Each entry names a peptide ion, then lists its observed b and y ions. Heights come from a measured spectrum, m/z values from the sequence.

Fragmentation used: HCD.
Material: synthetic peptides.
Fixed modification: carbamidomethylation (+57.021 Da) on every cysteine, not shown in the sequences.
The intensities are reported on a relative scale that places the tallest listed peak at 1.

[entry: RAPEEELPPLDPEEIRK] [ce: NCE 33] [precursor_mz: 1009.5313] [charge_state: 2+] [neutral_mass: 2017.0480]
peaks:
147.113|0.01 [y1]
228.146|0.03 [b2]
303.214|0.02 [y2]
416.298|0.10 [y3]
454.241|0.04 [b4]
545.341|0.03 [y4]
583.283|0.03 [b5]
597.330|0.01 [y10++]
712.326|0.08 [b6]
771.436|0.95 [y6]
825.410|0.06 [b7]
922.463|0.02 [b8]
936.479|0.05 [b16++]
1132.600|0.02 [b10]
1193.652|0.05 [y10]
1247.627|1.00 [b11]
1306.737|0.02 [y11]
1435.779|0.02 [y12]
1473.722|0.02 [b13]
1564.822|0.02 [y13]
1602.765|0.04 [b14]
1790.917|0.02 [y15]
//

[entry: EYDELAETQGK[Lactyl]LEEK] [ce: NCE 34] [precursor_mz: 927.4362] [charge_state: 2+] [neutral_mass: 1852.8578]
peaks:
147.113|0.40 [y1]
276.155|0.22 [y2]
405.198|0.15 [y3]
408.140|0.20 [b3]
518.282|0.51 [y4]
775.420|0.61 [y6]
1004.526|0.68 [y8]
1133.568|0.52 [y9]
1204.606|1.00 [y10]
1317.690|0.21 [y11]
//

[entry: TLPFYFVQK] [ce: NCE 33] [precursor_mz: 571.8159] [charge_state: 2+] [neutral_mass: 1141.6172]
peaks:
147.113|0.37 [y1]
215.139|0.33 [b2]
261.158|0.09 [y4++]
275.171|0.26 [y2]
374.240|0.28 [y3]
464.750|0.75 [y7++]
521.308|0.37 [y4]
684.372|1.00 [y5]
831.440|0.84 [y6]
928.493|0.98 [y7]
//

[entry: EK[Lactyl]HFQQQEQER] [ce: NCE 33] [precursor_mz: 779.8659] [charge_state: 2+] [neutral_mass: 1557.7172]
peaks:
175.119|0.19 [y1]
304.162|0.06 [y2]
330.166|0.10 [b2]
432.220|0.15 [y3]
467.225|0.45 [b3]
561.263|0.12 [y4]
614.293|0.07 [b4]
615.286|0.85 [y9++]
689.321|0.18 [y5]
715.345|0.13 [y10++]
742.352|0.05 [b5]
817.380|0.36 [y6]
870.410|0.04 [b6]
945.438|0.64 [y7]
998.469|0.02 [b7]
1092.507|1.00 [y8]
1127.512|0.03 [b8]
1229.566|0.47 [y9]
//

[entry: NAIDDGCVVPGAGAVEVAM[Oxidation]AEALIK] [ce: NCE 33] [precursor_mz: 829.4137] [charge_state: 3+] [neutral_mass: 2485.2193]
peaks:
147.113|0.79 [y1]
186.087|0.57 [b2]
260.197|0.40 [y2]
299.171|0.66 [b3]
373.281|0.26 [y3]
396.220|0.08 [y7++]
414.198|0.12 [b4]
431.739|0.11 [y8++]
444.318|0.44 [y4]
481.273|0.07 [y9++]
529.225|0.12 [b5]
573.361|0.27 [y5]
586.247|0.10 [b6]
644.398|0.40 [y6]
771.913|0.55 [y16++]
791.433|0.40 [y7]
821.448|0.05 [y17++]
862.470|1.00 [y8]
961.539|0.61 [y9]
1090.581|0.89 [y10]
1094.535|0.22 [y22++]
1151.077|0.11 [y23++]
1189.650|0.32 [y11]
1226.547|0.06 [b13]
1317.708|0.20 [y13]
1388.745|0.06 [y14]
1445.767|0.06 [y15]
1542.820|0.42 [y16]
//

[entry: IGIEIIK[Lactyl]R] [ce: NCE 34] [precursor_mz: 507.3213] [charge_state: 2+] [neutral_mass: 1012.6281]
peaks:
171.113|0.18 [b2]
175.119|0.18 [y1]
284.197|0.06 [b3]
301.205|0.01 [y4++]
365.727|0.01 [y5++]
375.235|0.14 [y2]
413.239|0.10 [b4]
422.269|0.01 [y6++]
488.319|0.37 [y3]
526.324|0.02 [b5]
601.403|0.61 [y4]
730.446|0.97 [y5]
843.530|0.20 [y6]
900.551|1.00 [y7]
//

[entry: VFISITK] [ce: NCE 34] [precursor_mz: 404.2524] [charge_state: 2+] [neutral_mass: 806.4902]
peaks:
147.113|0.52 [y1]
247.144|0.19 [b2]
248.160|1.00 [y2]
361.245|0.16 [y3]
448.277|0.56 [y4]
561.361|0.53 [y5]
708.429|0.22 [y6]
//